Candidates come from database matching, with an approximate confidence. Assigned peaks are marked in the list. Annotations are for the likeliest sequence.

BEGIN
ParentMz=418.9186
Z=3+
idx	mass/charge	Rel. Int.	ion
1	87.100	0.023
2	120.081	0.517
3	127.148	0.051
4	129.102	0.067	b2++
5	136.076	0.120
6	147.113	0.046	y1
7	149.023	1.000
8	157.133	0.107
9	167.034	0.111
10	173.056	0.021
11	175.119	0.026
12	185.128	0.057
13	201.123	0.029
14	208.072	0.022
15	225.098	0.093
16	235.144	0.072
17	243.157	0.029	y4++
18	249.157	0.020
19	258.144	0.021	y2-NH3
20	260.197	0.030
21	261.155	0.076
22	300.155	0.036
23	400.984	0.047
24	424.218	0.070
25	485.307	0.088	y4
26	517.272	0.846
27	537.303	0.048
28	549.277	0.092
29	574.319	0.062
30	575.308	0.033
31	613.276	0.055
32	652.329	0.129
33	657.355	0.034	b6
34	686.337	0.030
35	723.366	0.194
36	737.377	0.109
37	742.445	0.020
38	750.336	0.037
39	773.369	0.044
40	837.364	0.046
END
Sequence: KKDGIDIPLQK
Reliability: high
Modified residues: none
Error: -0.3 ppm
Intensity explained: 6%
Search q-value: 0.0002
Source protein: Isopentenyl-diphosphate delta-isomerase (fni, A0A060HHI3)
Organism: Nitrososphaera viennensis
Residues the ladder does not order: D3-D6, P8-Q10

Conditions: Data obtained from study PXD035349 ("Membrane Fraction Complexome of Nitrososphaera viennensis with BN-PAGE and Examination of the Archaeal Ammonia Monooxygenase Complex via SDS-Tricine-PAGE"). Sample from Nitrososphaera viennensis EN76. The proteins had been digested by trypsin. Which instrument? Q Exactive HF. Processing: isotope clusters collapsed and converted to charge 1; other peaks left as measured.